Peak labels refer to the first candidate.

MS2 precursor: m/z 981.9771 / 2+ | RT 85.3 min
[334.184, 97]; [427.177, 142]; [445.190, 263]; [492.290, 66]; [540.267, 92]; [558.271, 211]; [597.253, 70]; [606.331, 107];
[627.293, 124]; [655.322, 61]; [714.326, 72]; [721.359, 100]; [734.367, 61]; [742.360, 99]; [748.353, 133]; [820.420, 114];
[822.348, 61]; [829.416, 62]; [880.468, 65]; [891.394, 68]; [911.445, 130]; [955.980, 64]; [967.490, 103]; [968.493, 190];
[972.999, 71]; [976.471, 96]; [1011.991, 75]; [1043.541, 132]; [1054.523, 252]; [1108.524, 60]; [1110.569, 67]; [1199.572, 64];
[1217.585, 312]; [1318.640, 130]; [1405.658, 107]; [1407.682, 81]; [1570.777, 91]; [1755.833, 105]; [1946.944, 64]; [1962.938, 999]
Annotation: 492.290 = y4 | 606.331 = y5 +N | 721.359 = y6 +D | 820.420 = y7 +V | 967.490 = y8 +F | 1054.523 = y9 +S | 1217.585 = y10 +Y | 1318.640 = y11 +T | 1405.658 = y12 +S | 445.190 = b4 | 558.271 = b5 +L | 1199.572 = y10-H2O | 427.177 = b4-H2O | 540.267 = b5-H2O | 627.293 = b6-H2O | 891.394 = b8-H2O | 1962.938 = precursor
Best candidate: DLSELSTYSFVDNVAFR (0.99)
Calculated monoisotopic mass: 1961.9371 Da | Precursor error: +1.3 ppm | Share of listed intensity explained: 62% | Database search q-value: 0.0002 | Protein: Uncharacterized protein YciO (yciO, P0AFR4) | Species: Escherichia coli | Observed mass: 1961.940 Da | Stretches of unproven order: D1-E4, V14-R17

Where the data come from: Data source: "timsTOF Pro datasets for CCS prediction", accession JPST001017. The biological source of the sample is Escherichia coli. Sample conditions: run type: fraction series; extract: tryptic digest, SCX StageTip fractionation; fraction: SCX fraction 2. The proteins underwent trypsin digestion. Data acquired on timsTOF Pro.